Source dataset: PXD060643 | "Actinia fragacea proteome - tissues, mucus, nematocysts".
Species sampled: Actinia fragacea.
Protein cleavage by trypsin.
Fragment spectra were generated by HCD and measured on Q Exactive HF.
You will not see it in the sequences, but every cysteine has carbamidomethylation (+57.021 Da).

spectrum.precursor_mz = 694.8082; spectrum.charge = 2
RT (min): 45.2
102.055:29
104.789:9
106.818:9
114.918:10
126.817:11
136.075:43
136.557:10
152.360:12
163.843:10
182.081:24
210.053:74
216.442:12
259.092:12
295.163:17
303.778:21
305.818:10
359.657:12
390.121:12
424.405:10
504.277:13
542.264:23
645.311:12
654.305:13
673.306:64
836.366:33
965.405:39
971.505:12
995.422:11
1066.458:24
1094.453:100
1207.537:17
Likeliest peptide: RADQAMYEELY (secure)
Mods: none; Molecular formula: C60H89N15O21S; Explained intensity: 62%; Bond coverage: 6 of 10; Termini: one end was not made by the enzyme
Peak assignments:
m/z 182.08: y1+
m/z 295.16: y2+
m/z 542.26: b5+
m/z 673.31: b6+
m/z 836.37: b7+
m/z 965.41: b8+
m/z 1094.45: b9+
m/z 1207.54: b10+
m/z 645.31: a6+
m/z 1066.46: a9+
m/z 259.09: internal EE
m/z 102.06: E immonium
m/z 136.08: Y immonium